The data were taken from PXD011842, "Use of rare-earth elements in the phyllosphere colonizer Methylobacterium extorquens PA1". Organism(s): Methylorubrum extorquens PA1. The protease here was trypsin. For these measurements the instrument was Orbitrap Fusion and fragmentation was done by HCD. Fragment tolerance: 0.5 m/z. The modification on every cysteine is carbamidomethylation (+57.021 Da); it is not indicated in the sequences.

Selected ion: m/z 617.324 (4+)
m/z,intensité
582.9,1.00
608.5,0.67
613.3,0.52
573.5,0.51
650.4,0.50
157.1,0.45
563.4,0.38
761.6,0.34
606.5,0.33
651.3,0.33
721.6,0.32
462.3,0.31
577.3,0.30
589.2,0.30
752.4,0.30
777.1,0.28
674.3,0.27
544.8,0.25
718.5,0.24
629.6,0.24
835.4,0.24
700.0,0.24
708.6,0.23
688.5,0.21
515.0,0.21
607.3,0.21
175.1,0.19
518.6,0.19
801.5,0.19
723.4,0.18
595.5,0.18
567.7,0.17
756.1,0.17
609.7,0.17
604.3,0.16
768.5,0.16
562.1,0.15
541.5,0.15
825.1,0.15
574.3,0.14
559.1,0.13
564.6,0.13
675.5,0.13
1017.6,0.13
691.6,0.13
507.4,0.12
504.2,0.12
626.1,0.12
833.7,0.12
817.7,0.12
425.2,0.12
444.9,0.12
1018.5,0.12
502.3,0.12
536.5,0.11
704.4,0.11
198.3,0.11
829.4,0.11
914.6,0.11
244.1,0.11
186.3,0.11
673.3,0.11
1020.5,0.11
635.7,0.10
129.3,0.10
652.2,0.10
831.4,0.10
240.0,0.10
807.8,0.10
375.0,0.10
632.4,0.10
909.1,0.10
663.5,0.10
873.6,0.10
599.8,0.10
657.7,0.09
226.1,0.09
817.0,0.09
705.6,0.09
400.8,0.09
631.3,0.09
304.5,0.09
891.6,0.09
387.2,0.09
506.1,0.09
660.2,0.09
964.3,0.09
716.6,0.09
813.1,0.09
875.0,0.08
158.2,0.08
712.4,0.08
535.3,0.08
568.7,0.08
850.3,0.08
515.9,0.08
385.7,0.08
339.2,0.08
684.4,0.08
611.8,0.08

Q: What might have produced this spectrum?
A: ALDKIFILHADHEQNASTSTVR
Estimated confidence: very high, 99%

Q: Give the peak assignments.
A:
m/z 157.1: y1-H2O or a2
m/z 175.1: y1
m/z 462.3: y4
m/z 541.5: b5
m/z 562.1: b10 2+
m/z 563.4: y5
m/z 582.9: b15 3+
m/z 606.5: b16 3+ or y11-H2O 2+
m/z 632.4: y6-H2O
m/z 650.4: y6
m/z 688.5: b6
m/z 704.4: y7-NH3
m/z 708.6: y13 2+
m/z 721.6: y7
m/z 752.4: b13 2+
m/z 761.6: y20 3+
m/z 777.1: y14 2+
m/z 801.5: b7
m/z 833.7: y15 2+
m/z 873.6: b15 2+
m/z 909.1: b16 2+
m/z 914.6: b8

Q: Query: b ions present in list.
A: b5, b6, b7, b8, b10, b13, b15 and b16.